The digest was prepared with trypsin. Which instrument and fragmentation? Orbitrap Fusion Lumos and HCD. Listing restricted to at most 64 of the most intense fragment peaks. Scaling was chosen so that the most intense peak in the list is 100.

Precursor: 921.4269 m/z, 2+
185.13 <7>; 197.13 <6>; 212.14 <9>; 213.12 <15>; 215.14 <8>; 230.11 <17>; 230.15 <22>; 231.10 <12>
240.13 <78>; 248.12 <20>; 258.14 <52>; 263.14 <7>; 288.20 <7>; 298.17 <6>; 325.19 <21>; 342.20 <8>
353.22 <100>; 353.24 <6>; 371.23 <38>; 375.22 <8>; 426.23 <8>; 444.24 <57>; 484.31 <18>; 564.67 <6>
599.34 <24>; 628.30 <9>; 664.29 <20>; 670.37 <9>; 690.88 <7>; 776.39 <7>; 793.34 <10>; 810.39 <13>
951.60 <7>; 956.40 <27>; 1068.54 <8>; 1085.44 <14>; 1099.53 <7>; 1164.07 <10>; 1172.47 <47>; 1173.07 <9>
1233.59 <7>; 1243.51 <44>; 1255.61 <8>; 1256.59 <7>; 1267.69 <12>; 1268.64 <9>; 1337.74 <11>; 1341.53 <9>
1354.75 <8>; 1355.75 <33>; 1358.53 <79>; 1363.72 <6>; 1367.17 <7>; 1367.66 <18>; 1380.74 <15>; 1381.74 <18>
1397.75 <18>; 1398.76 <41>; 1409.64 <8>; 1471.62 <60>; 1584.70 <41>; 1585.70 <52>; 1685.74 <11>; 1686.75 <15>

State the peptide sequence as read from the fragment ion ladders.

Taking the precursor at m/z 921.4269 with its charge of 2+, we get a neutral mass of 1840.839 Da.

y series, read from the C-terminus, starting from water plus a proton (19.018):
y(n) 375.22: +356.20 = an unresolved gap
y(n) 664.29: +289.07 = a mass that would fit C(+57.02) + E
y(n) 793.34: +129.05 = E
y(n) 956.40: +163.06 = Y
y(n) 1085.44: +129.04 = E
y(n) 1172.47: +87.03 = S
y(n) 1243.51: +71.04 = A
y(n) 1358.53: +115.02 = D
y(n) 1471.62: +113.09 = L/I
y(n) 1584.70: +113.08 = L/I
y(n) 1685.74: +101.04 = T
MH+ exceeds the last y ion by 156.11, corresponding to V with the terminal +57.02

With a proton (1.007) as the starting point, the b ladder from the N-terminus reads:
b2 258.14: +257.13 = a mass that would fit A + W, or E + K, or R + T
b3 371.23: +113.09 = L/I
b4 484.31: +113.08 = L/I
b5 599.34: +115.03 = D
b6 670.37: +71.03 = A

Sequence with mass gaps: [Carbamidomethyl]-VTLLDASEYE<289.07><356.20>. L is written for L/I.

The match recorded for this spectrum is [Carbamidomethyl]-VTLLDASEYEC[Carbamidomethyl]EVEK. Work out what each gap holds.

C[Carbamidomethyl]E accounts for the 289.07 gap (calc. 289.073).
VEK accounts for the 356.20 gap (calc. 356.206).
Total: 1840.840 Da calculated, 1840.839 Da from the precursor.

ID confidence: 0.85
Marked peaks: 197.13 TL-H2O internal | 215.14 TL internal | 230.15 a2 | 240.13 b2-H2O | 258.14 b2 | 342.20 LLD internal | 353.22 b3-H2O | 371.23 b3 | 375.22 y3 | 484.31 b4 | 599.34 b5 | 664.29 y5 | 670.37 b6 | 793.34 y6 | 956.40 y7 | 1085.44 y8 | 1172.47 y9 | 1243.51 y10 | 1358.53 y11 | 1471.62 y12 | 1584.70 y13 | 1585.70 y13+i | 1685.74 y14 | 1686.75 y14+i